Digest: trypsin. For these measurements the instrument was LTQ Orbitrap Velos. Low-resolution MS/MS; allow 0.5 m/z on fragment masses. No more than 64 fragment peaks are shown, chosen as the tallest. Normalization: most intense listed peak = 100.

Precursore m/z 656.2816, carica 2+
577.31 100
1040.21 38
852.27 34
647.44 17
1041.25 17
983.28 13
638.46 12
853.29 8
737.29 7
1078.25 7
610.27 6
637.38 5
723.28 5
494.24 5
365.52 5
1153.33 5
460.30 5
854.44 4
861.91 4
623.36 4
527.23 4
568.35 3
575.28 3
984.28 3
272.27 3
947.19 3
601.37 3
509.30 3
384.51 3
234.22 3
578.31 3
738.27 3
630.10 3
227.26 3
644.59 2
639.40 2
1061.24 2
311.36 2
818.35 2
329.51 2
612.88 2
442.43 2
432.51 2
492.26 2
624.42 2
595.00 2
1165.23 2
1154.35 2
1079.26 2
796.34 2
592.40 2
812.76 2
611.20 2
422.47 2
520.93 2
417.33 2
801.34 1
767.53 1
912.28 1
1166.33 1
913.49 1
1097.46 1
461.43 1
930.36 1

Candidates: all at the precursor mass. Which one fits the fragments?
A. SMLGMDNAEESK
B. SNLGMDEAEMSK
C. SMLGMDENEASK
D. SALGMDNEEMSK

The answer is D. Matching the b and y ions to the spectrum gives 5 for A, 8 for B, 4 for C and 21 for D.

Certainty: 99%
Peak annotations:
- y2, 234.22
- y4, 494.24
- y5, 623.36
- y6, 737.29
- y7, 852.27
- y8, 983.28
- y9, 1040.21
- y10^2, 577.31
- y11^2, 612.88
- b3, 272.27
- b5, 460.30
- b6, 575.28
- b8, 818.35
- b9, 947.19
- b10, 1078.25
- b4-H2O, 311.36
- precursor-H2O^2, 647.44
- b5 isotope, 461.43
- y5 isotope, 624.42
- y6 isotope, 738.27
- y7 isotope, 853.29
- y8 isotope, 984.28
- y9 isotope, 1041.25
- b10 isotope, 1079.26